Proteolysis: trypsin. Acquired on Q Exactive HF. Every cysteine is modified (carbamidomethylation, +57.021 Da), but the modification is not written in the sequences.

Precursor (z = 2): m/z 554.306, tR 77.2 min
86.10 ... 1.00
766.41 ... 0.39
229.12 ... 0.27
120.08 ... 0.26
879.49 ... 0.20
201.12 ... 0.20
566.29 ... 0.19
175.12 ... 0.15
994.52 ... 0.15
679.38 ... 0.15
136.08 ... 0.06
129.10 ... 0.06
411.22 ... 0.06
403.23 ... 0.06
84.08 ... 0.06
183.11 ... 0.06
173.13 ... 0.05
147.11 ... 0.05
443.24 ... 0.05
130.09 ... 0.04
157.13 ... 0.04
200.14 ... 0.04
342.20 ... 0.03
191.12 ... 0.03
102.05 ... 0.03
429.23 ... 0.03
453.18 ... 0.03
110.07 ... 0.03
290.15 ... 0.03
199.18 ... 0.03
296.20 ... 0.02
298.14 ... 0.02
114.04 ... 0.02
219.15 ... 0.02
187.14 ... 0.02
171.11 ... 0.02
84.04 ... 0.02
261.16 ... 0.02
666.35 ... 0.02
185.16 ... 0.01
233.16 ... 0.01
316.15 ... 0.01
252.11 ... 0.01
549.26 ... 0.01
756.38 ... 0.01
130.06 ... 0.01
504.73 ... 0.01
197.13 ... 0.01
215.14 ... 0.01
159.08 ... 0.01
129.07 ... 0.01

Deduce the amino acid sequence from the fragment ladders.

The 2+ precursor ion, m/z 554.306, has neutral mass 1106.597 Da.

From the C-terminus, the y series, with water plus one proton (19.018) as its origin:
y1 175.12: +156.10 = R
y2 290.15: +115.03 = D
y3 403.23: +113.08 = L/I
y4 566.29: +163.06 = Y
y5 679.38: +113.09 = L/I
y6 766.41: +87.03 = S
y7 879.49: +113.08 = L/I
y8 994.52: +115.03 = D
Whole peptide (MH+) minus the last y ion: 113.08 = L/I

b series, N-terminal end first, starting from the mass of a proton (1.007):
b2 229.12: +228.11 = maybe D + L/I, or E + V, or M + P; order not shown
b3 342.20: +113.08 = L/I
b4 429.23: +87.03 = S

IDISLYLDR matches; calculated mass 1106.597 Da. The mass differences alone cannot distinguish L from I.

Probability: 99%
Assignments: imm. L/I = 86.10, imm. Y = 136.08, y1 = 175.12, a2 = 201.12, b2 = 229.12, y2 = 290.15, internal DIS-H2O = 298.14, internal DIS = 316.15, b3 = 342.20, y3 = 403.23, b4-H2O = 411.22, b4 = 429.23, y4-NH3 = 549.26, y4 = 566.29, y5 = 679.38, y6 = 766.41, y7 = 879.49, y8 = 994.52